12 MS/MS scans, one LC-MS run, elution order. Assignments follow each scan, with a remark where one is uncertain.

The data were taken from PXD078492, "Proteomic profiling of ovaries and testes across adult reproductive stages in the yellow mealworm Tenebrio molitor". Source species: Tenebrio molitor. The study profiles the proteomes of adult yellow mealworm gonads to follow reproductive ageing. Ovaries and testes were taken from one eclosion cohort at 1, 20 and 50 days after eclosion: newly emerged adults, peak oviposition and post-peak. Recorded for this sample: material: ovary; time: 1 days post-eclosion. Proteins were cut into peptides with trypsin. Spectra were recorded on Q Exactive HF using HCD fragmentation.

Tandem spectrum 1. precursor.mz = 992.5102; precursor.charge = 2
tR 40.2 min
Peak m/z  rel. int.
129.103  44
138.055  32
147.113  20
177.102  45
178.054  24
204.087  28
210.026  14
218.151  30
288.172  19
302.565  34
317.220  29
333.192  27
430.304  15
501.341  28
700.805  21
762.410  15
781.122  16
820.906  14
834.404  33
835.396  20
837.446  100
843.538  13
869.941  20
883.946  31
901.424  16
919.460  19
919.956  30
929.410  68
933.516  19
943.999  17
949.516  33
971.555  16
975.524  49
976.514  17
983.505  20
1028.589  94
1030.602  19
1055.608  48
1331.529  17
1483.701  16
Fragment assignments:
ion	m/z
y1	147.11
y2	218.15
y3	317.22
y4	430.30
y5	501.34
y8	843.54
y10	1055.61
b2	333.19
b7	929.41
b12	1483.70
b14++	834.40
b15++	883.95
b16++	919.46
y1-H2O	129.10
a1	177.10
a7	901.42
precursor-H2O++	983.51
b16++ M+1	919.96
Proposed sequence: [Carbamidomethyl]-FKENSEHPDKVDALVAK [favoured]

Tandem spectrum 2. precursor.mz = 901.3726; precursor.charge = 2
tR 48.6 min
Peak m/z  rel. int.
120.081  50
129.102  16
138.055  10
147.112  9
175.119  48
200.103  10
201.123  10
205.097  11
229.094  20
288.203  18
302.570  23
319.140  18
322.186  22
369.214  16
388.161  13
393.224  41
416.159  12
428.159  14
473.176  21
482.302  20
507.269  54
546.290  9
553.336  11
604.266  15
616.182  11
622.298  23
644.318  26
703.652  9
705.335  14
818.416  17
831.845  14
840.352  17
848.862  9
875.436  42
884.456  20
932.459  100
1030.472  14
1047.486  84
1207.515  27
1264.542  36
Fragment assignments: none
Proposed sequence: not identified

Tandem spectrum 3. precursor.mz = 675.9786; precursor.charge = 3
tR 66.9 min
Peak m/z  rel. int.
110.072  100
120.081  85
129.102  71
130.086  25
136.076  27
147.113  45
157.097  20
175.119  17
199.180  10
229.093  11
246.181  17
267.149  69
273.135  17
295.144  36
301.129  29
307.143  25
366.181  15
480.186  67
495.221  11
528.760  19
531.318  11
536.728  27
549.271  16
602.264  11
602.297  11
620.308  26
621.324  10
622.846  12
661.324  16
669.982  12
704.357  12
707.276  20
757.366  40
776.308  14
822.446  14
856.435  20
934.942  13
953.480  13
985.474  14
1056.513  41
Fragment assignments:
ion	m/z
y1	147.11
y2	246.18
y5	531.32
y7	822.45
y8	953.48
b2	301.13
b5	707.28
b7++	480.19
b8++	536.73
b12++	776.31
y1-H2O	129.10
y1-NH3	130.09
a2	273.14
internal-EHDL	495.22
immonium H	110.07
immonium Y	136.08
Proposed sequence: HYYNEHDLMYQGVEVK with an M+1 precursor [secure]
PTMs: none; Theoretical neutral mass: 2023.9098 Da; Explained intensity: 48%; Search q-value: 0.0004; Order not fixed by the main ion series: H1-Y2, Y3-E5, H6-D7, Y10-Q11, V13-E14

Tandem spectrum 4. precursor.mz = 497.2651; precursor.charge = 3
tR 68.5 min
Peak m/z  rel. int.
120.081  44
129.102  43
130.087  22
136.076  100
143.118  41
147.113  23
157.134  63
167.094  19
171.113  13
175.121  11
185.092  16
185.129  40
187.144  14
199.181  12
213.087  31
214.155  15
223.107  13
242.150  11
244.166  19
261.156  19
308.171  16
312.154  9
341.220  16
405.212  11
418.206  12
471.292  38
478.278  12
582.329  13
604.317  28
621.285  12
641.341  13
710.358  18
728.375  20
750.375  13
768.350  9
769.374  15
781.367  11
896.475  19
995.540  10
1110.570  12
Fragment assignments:
ion	m/z
y1	147.11
y2	261.16
y4	471.29
b2	308.17
b4	478.28
b5	641.34
b6	728.38
y1-H2O	129.10
y1-NH3	130.09
y5-NH3	582.33
b6-H2O	710.36
a1	167.09
immonium Y	136.08
Proposed sequence: [Carbamidomethyl]-HLLGYSYQPLNK [uncertain]; alternatively H[Carbamidomethyl]LLGYSYQPLNK [outside chance]

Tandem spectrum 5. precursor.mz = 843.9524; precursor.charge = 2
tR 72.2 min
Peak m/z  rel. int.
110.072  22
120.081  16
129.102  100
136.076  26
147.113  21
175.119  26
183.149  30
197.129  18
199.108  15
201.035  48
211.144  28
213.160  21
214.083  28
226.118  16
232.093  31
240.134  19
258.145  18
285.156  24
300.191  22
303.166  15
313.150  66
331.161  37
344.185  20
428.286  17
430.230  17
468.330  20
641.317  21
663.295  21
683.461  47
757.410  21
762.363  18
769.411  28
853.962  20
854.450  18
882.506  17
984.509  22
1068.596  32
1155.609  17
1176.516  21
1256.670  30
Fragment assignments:
ion	m/z
y3	300.19
y4	428.29
y7	757.41
y10	1068.60
y12	1256.67
b3	232.09
b4	331.16
b5	430.23
b3-H2O	214.08
b4-H2O	313.15
a4	303.17
internal-PTIAEE	641.32
Proposed sequence: SGSVVTSPTIAEEKPLA with an M+1 precursor [secure]
PTMs: none; Theoretical neutral mass: 1684.8883 Da; Explained intensity: 32%; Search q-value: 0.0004; Source protein: Tumor protein D54 (GEV33_007911, A0A8J6HHQ6); Order not fixed by the main ion series: S1-S3, T6-S7, P8-I10, A11-E13, P15-A17

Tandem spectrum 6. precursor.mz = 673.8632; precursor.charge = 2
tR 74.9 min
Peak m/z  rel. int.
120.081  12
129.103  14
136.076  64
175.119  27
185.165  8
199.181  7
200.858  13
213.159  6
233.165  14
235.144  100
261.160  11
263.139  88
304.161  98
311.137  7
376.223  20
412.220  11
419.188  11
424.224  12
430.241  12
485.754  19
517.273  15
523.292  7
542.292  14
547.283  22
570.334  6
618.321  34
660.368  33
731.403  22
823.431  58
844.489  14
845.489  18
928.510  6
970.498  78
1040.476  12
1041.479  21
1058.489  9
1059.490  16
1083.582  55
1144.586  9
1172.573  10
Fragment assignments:
ion	m/z
y1	175.12
y2	304.16
y3	419.19
y4	547.28
y5	660.37
y6	823.43
y6++	412.22
y7	970.50
y7++	485.75
y8	1083.58
y8++	542.29
b2	263.14
b3	376.22
b4	523.29
a2	235.14
internal-VI-CO	185.17
internal-VI	213.16
internal-IF-CO	233.17
internal-IF	261.16
internal-FY	311.14
internal-IFY	424.22
immonium F	120.08
immonium Y	136.08
Proposed sequence: YVIFYIKDER with an M+1 precursor [secure]
PTMs: none; Theoretical neutral mass: 1344.7078 Da; Explained intensity: 77%; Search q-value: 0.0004; Order not fixed by the main ion series: Y1-V2

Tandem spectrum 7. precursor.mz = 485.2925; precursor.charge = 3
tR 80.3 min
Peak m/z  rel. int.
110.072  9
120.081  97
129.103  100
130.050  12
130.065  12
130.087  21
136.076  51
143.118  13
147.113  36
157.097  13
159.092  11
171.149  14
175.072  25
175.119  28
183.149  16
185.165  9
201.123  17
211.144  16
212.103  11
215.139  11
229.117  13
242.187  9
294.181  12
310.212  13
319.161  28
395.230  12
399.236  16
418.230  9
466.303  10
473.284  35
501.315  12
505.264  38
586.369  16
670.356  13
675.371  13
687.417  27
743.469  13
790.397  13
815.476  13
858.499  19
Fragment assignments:
ion	m/z
y1	147.11
y2	319.16
y3	418.23
y4	505.26
y6	675.37
y7	790.40
b2	242.19
y1-H2O	129.10
y1-NH3	130.09
b9-H2O++	466.30
internal-PLV	310.21
Proposed sequence: IKPLVLDGLSVD[Carbamidomethyl]K [probable]
PTMs: carbamidomethylation on D12; Theoretical neutral mass: 1452.8552 Da; Precursor error: +0.3 ppm; Explained intensity: 34%; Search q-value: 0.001; Source protein: Histone H2A.V (GEV33_007391, A0A8J6HIE2); Order not fixed by the main ion series: I1-K2, P3-L6, G8-L9

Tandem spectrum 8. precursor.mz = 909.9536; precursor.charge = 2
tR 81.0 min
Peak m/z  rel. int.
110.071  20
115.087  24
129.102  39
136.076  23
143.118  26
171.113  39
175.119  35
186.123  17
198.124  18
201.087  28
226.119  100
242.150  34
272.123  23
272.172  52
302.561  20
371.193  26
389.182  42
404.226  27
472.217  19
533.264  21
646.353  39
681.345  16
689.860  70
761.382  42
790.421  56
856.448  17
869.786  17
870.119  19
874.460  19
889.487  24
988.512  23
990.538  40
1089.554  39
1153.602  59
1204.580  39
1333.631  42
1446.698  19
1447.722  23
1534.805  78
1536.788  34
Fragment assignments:
ion	m/z
y1	175.12
y3	404.23
y4	533.26
y5	646.35
y6	761.38
y7	874.46
y8	988.51
y9	1089.55
y10	1204.58
y11	1333.63
y12	1446.70
b2	171.11
b3	242.15
b4	371.19
y7-H2O	856.45
a2	143.12
internal-AAE	272.12
Proposed sequence: VAAELEDTNIDLETQR with an M+2 precursor [secure]
PTMs: none; Theoretical neutral mass: 1815.8850 Da; Explained intensity: 38%; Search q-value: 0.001; Source protein: Myosin heavy chain, non-muscle (GEV33_013563, A0A8J6LDN7); Order not fixed by the main ion series: V1-A2, T14-Q15

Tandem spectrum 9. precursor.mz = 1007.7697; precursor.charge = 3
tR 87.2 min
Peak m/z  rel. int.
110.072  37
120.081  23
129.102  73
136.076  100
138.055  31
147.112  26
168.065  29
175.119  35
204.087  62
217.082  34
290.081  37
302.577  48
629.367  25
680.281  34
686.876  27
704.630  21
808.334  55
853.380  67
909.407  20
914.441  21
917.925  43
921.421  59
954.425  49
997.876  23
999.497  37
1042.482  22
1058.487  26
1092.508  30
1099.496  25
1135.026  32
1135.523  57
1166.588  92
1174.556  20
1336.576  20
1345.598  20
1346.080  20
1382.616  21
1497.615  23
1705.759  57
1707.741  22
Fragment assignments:
ion	m/z
y1	175.12
y6	680.28
y7	808.33
y8	921.42
y9	1058.49
y14	1705.76
y14++	853.38
y17++	1042.48
y18++	1099.50
y19++	1135.03
b2	217.08
y22-NH3++	1336.58
internal-C[Carbamidomethyl]E	290.08
immonium H	110.07
immonium Y	136.08
y19++ M+1	1135.52
Proposed sequence: TDIC[Carbamidomethyl]EMANSYKPC[Carbamidomethyl]LYNHLQSSC[Carbamidomethyl]GNR with an M+3 precursor [favoured]; alternatively TDIC[Carbamidomethyl]EMAN[Deamidated]SYKPC[Carbamidomethyl]LYNHLQSSC[Carbamidomethyl]GNR with an M+2 precursor [outside chance]
Source protein: Uncharacterized protein (GEV33_000529, A0A8J6LKS9)

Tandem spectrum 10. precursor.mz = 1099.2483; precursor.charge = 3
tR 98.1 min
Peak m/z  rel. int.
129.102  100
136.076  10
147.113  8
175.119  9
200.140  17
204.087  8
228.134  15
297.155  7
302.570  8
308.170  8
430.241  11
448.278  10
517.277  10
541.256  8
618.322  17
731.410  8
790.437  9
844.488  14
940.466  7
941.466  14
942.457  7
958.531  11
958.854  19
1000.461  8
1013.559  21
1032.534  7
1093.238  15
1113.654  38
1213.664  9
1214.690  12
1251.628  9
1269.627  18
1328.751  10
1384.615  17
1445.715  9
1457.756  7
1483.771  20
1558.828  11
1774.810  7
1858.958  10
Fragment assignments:
ion	m/z
y1	147.11
y4	448.28
y7	790.44
y10	1113.65
y11	1214.69
y12	1328.75
y13	1457.76
y14	1558.83
y18++	1013.56
y22++	1213.66
y27++	1483.77
b9	940.47
b12	1269.63
y1-H2O	129.10
b12-H2O	1251.63
precursor-NH3+++	1093.24
b9 M+1	941.47
Proposed sequence: EAKPSENIAITDPIEKTENTPLINVETTVK with an M+1 precursor [probable]
PTMs: none; Theoretical neutral mass: 3293.7242 Da; Explained intensity: 57%; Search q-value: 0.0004; Source protein: Microtubule-associated protein Jupiter (GEV33_002597, A0A8J6LEQ0); Order not fixed by the main ion series: E1-K3, P4-I8, I10-D12, P13-K16, P21-I23, N24-E26, T27-V29

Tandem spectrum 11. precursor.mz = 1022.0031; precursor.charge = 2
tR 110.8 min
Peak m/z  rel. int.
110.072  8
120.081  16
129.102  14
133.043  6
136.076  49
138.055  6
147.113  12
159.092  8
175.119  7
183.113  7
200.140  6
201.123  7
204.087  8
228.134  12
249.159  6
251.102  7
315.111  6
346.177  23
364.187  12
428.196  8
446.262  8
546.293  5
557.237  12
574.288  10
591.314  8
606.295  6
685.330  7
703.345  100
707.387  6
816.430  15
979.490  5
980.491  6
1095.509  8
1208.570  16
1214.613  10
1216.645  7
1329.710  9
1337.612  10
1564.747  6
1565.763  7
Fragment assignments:
ion	m/z
y1	147.11
y4	446.26
y5	606.30
y6	703.35
y7	816.43
y8	979.49
y10	1208.57
y11	1337.61
y13	1564.75
b2	201.12
b3	364.19
b5	591.31
y1-H2O	129.10
y6-H2O	685.33
b2-H2O	183.11
b3-H2O	346.18
b5-NH3	574.29
internal-LN-CO	200.14
internal-LN	228.13
internal-SY	251.10
internal-PC[Carbamidomethyl]G	315.11
internal-LPC[Carbamidomethyl]G	428.20
internal-PC[Carbamidomethyl]GLE	557.24
immonium C(cam)	133.04
immonium Y	136.08
y8 M+1	980.49
y13 M+1	1565.76
Proposed sequence: ISYLNLEDNYLPC[Carbamidomethyl]GLEK with an M+2 precursor [secure]
PTMs: carbamidomethylation on C13; Theoretical neutral mass: 2039.9874 Da; Explained intensity: 79%; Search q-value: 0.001; Source protein: Uncharacterized protein (GEV33_005291, A0A8J6HN71); Order not fixed by the main ion series: I1-S2, D8-N9, G14-E16

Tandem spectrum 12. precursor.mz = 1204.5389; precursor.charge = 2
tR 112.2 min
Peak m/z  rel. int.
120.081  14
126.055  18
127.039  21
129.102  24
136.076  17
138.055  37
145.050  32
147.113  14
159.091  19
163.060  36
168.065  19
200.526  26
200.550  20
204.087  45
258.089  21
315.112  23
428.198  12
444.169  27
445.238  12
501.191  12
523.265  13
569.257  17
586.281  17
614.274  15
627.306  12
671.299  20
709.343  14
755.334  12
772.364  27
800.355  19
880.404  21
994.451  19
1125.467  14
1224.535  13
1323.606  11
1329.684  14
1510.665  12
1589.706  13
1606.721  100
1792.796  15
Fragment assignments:
ion	m/z
y1	147.11
y8	880.40
y9	994.45
y11	1224.54
y12	1323.61
y14++	755.33
y15	1606.72
y16	1792.80
b4	428.20
b5	614.27
b6	800.36
y1-H2O	129.10
y15-NH3	1589.71
a5	586.28
a6	772.36
internal-GPC[Carbamidomethyl]	315.11
internal-PC[Carbamidomethyl]W	444.17
internal-GPC[Carbamidomethyl]W	501.19
immonium F	120.08
immonium W	159.09
Proposed sequence: LGPC[Carbamidomethyl]WWPGEVTENGPEDFTSK with an M+2 precursor [probable]
PTMs: carbamidomethylation on C4; Theoretical neutral mass: 2405.0634 Da; Explained intensity: 50%; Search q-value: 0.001; Source protein: PWWP domain-containing protein (GEV33_003396, A0A8J6LFC9); Order not fixed by the main ion series: L1-C4, G8-E9, T11-E12, G14-S20